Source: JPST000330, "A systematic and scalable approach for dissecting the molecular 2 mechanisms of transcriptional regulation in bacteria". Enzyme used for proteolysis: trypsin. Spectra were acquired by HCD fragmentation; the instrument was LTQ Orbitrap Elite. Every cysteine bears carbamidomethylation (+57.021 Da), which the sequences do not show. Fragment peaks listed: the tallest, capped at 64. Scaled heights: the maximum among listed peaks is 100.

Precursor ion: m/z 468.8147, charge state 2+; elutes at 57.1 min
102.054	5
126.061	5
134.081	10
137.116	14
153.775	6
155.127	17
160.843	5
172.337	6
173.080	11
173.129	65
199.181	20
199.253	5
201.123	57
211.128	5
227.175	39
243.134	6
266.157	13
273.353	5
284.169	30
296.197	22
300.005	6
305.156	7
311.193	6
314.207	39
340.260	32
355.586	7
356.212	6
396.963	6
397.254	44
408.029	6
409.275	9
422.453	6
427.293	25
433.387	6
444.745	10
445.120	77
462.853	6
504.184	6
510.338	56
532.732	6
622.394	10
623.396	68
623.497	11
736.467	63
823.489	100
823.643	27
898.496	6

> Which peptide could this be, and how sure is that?
LSILLLEK[+8.0142] [99%]

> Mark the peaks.
imm. E = 102.054; y(1)-H2O = 137.116; y(1) = 155.127; a(2) = 173.129; b(2) = 201.123; y(2)-H2O = 266.157; y(2) = 284.169; b(3)-H2O = 296.197; b(3) = 314.207; int. ILL = 340.260; int. LLE = 356.212; y(3) = 397.254; b(4) = 427.293; y(4) = 510.338

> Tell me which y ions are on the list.
y1, y2, y3 and y4.